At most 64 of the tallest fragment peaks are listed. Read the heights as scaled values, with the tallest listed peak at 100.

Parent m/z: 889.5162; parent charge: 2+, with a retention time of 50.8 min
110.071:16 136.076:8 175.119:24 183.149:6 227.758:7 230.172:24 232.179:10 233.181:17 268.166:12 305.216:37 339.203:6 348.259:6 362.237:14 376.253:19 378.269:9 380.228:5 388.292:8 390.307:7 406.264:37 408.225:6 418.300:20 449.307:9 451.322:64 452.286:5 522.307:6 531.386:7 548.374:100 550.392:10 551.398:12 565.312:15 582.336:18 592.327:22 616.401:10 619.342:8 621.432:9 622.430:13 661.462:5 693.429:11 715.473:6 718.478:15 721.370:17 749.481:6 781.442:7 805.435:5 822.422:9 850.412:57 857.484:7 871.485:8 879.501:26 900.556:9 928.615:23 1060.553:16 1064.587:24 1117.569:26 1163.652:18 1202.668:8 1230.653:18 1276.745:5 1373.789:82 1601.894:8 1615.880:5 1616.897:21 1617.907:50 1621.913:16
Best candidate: (tmtpro)-ATDEEPLGLPK(tmtpro) - firm, 99%
PTMs: a TMTpro tag on the N-terminus and a TMTpro tag on K11; Elemental formula: C67[13C]14H134N14[15N]4O25; Cleavages seen: 8 of 10; From protein: Reticulon-4 receptor (RTN4R, Q9BZR6); Protein positions: 324-334; Protein's organism: Homo sapiens; Observed mass: 1777.018 Da
Identified fragments:
int. PLG	268.17
tag ion	305.22
a1	348.26
b1	376.25
a2	449.31
y1	451.32
y2	548.37
b3	592.33
y3	661.46
y4	718.48
b4	721.37
a5	822.42
b5	850.41
y6	928.62
b7	1060.55
b8	1117.57
a9	1202.67
b9	1230.65

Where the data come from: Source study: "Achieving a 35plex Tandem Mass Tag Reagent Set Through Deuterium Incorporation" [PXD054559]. Species: Homo sapiens. Conditions of this sample: material: cells. Proteins were proteolysed with trypsin. MS/MS fragmentation: HCD.